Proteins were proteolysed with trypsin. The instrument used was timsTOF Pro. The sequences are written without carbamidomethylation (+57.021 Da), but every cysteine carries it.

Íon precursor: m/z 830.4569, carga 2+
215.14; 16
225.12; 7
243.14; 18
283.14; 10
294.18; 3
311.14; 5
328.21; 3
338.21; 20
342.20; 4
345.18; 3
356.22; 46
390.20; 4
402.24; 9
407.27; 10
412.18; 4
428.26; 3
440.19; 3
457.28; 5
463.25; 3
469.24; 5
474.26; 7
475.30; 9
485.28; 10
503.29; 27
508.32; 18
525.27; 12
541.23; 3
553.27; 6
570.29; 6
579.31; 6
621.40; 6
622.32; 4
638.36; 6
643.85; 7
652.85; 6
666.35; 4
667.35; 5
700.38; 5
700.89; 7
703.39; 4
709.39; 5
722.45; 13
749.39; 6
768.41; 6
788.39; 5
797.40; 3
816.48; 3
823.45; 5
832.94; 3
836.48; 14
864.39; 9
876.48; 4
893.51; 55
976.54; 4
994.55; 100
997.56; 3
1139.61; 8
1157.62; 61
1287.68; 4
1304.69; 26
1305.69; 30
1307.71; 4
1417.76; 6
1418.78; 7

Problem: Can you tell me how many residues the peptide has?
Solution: Residues: 14.

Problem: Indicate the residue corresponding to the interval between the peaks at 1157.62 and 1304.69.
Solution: Peak-to-peak difference 147.07; matches phenylalanine (F), residue mass 147.07.

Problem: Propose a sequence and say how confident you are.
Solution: {"EILFYTGNTLTLFK": 0.99}

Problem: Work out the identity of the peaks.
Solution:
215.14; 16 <a2>
225.12; 7 <b2-H2O>
243.14; 18 <b2>
283.14; 10 <internal FY-CO>
294.18; 3 <y2>
311.14; 5 <internal FY>
328.21; 3 <n/a>
338.21; 20 <b3-H2O>
342.20; 4 <n/a>
345.18; 3 <n/a>
356.22; 46 <b3>
390.20; 4 <n/a>
402.24; 9 <n/a>
407.27; 10 <y3>
412.18; 4 <internal FYT>
428.26; 3 <n/a>
440.19; 3 <n/a>
457.28; 5 <n/a>
463.25; 3 <n/a>
469.24; 5 <n/a>
474.26; 7 <n/a>
475.30; 9 <n/a>
485.28; 10 <b4-H2O>
503.29; 27 <b4>
508.32; 18 <y4>
525.27; 12 <internal LFYT>
541.23; 3 <n/a>
553.27; 6 <n/a>
570.29; 6 <n/a>
579.31; 6 <y10++>
621.40; 6 <y5>
622.32; 4 <n/a>
638.36; 6 <a5>
643.85; 7 <y11-H2O++>
652.85; 6 <y11++>
666.35; 4 <b5>
667.35; 5 <n/a>
700.38; 5 <y12-H2O++>
700.89; 7 <y12-H2O++ iso1>
703.39; 4 <n/a>
709.39; 5 <y12++>
722.45; 13 <y6>
749.39; 6 <b6-H2O>
768.41; 6 <n/a>
788.39; 5 <n/a>
797.40; 3 <n/a>
816.48; 3 <n/a>
823.45; 5 <n/a>
832.94; 3 <n/a>
836.48; 14 <y7>
864.39; 9 <n/a>
876.48; 4 <y8-NH3>
893.51; 55 <y8>
976.54; 4 <y9-H2O>
994.55; 100 <y9>
997.56; 3 <n/a>
1139.61; 8 <y10-H2O>
1157.62; 61 <y10>
1287.68; 4 <n/a>
1304.69; 26 <y11>
1305.69; 30 <y11 iso1>
1307.71; 4 <n/a>
1417.76; 6 <y12>
1418.78; 7 <n/a>

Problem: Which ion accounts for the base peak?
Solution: The identity of the m/z 994.55 peak is y9: the last 9 residues (TGNTLTLFK), charge 1+.